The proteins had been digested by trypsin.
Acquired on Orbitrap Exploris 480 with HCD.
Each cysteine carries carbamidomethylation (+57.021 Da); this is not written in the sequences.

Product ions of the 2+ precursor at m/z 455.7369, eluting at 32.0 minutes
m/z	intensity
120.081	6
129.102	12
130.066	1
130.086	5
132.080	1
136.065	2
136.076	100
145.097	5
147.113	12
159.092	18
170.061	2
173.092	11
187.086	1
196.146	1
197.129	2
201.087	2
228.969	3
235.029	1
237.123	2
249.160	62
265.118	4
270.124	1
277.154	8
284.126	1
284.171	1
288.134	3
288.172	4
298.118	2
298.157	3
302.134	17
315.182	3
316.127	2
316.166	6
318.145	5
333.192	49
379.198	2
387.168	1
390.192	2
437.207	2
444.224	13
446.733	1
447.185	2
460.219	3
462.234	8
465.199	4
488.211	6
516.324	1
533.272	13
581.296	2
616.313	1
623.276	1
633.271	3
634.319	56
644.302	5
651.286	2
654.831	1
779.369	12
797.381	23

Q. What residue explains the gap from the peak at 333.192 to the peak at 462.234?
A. Taking the difference yields 129.042, in agreement with glutamate (E), residue mass 129.043.

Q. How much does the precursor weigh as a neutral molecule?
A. 909.459 Da, obtained as 2 × (m/z − 1.00728).

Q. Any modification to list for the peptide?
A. Modifications to report: none.

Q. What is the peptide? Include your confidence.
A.
  LYTAEWK | high, 99%

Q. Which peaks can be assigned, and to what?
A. y1-H2O = 129.102, y1-NH3 = 130.086, imm(Y) = 136.076, int(TA-CO) = 145.097, y1 = 147.113, imm(W) = 159.092, int(TA) = 173.092, int(AE) = 201.087, int(YT-CO) = 237.123, a2 = 249.160, int(YT) = 265.118, b2 = 277.154, int(TAE-H2O) = 284.126, int(EW-CO) = 288.134, int(EW-H2O) = 298.118, int(TAE) = 302.134, y2-H2O = 315.182, int(EW) = 316.127, y2-NH3 = 316.166, y2 = 333.192, int(AEW) = 387.168, y6-H2O^2 = 390.192, y3-H2O = 444.224, p-H2O^2 = 446.733, y3 = 462.234, int(YTAE) = 465.199, int(TAEW) = 488.211, y4 = 533.272, y5-H2O = 616.313, y5 = 634.319, y6-H2O = 779.369, y6 = 797.381

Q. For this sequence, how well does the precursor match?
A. The calculated m/z equals 455.7371; accordingly, the error equals -0.4 ppm.

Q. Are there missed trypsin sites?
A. No.

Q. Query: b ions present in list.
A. b2.

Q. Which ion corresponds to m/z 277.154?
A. The peak at m/z 277.154 is b2: the first 2 residues (LY), charge 1+.